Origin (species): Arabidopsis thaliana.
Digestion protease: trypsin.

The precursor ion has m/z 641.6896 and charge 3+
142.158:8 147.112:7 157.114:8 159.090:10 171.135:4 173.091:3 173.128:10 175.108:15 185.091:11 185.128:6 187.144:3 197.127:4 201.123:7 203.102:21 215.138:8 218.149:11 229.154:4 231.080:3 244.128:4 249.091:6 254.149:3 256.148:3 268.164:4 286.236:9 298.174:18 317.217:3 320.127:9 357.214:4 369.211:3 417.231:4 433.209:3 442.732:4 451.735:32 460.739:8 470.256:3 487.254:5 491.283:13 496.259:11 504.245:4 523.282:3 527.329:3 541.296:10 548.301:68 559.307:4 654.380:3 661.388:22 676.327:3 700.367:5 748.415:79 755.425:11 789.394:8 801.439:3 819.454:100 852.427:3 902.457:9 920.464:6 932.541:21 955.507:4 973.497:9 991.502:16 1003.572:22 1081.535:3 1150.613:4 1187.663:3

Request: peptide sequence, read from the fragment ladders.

With a charge of 3+, the precursor at m/z 641.6896 amounts to 1922.047 Da as a neutral molecule.

y fragments, read from the C-terminus, starting with one water and one proton (19.018):
y1 147.112: +128.094 = K
y2 218.149: +71.037 = A
y3 317.217: +99.068 = V
y5 491.283: +174.066 = a gap (could be A + C, or S + S, in either order)
y6 548.301: +57.018 = G
y7 661.388: +113.087 = L/I
y8 748.415: +87.027 = S
y9 819.454: +71.039 = A
y10 932.541: +113.087 = L/I
y11 1003.572: +71.031 = A
y12 1150.613: +147.041 = M(+15.99)
Final y -> MH+: 772.44 = a gap, left open

b ladder from the N-terminus, baseline proton = 1.007:
b2 203.102: +202.095 = a gap (could be A + M, or C + V, or T + T, in either order)
b4 417.231: +214.129 = a gap (could be L/I + T, in either order)
b6 559.307: +142.076 = a mass that would fit A + A
b? 920.464: +361.157 = a gap, left open
b? 991.502: +71.038 = A

Joining the ladders at b 559.307 and y 1150.613: 214.14 = a gap (could be L/I + T, in either order)

Putting the steps together: [202.095][214.129][142.076][214.14]M[Oxidation]ALASLG[174.066]VAK. This is not a full sequence. L is written for L/I.

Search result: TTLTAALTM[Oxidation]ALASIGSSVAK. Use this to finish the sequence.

202.095: TT, 202.095 by calculation
214.129: LT, 214.132 by calculation
142.076: AA, 142.074 by calculation
214.14: LT, 214.132 by calculation
174.066: SS, 174.064 by calculation
Its calculated mass is 1922.039 Da, and the precursor gives 1922.047.

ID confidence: 99%
Interpreted peaks: 147.112 -> y1; 173.091 -> int(TA); 175.108 -> a2; 185.091 -> b2-H2O; 185.128 -> int(AL); 187.144 -> int(TL-CO); 197.127 -> int(TL-H2O); 201.123 -> y2-NH3; 203.102 -> b2; 215.138 -> int(TL); 218.149 -> y2; 231.080 -> int(TM[Oxidation]-H2O); 244.128 -> int(TAA); 249.091 -> int(TM[Oxidation]); 298.174 -> b3-H2O; 317.217 -> y3; 320.127 -> int(TM[Oxidation]A); 357.214 -> int(LTAA); 417.231 -> b4; 433.209 -> int(ALTM[Oxidation]); 470.256 -> b5-H2O; 491.283 -> y5; 541.296 -> b6-H2O; 548.301 -> y6; 559.307 -> b6; 654.380 -> b7-H2O; 661.388 -> y7; 748.415 -> y8; 755.425 -> b8-H2O; 801.439 -> y9-H2O; 819.454 -> y9; 902.457 -> b9-H2O; 920.464 -> b9; 932.541 -> y10; 973.497 -> b10-H2O; 991.502 -> b10; 1003.572 -> y11; 1150.613 -> y12; 1187.663 -> y13-CH4SO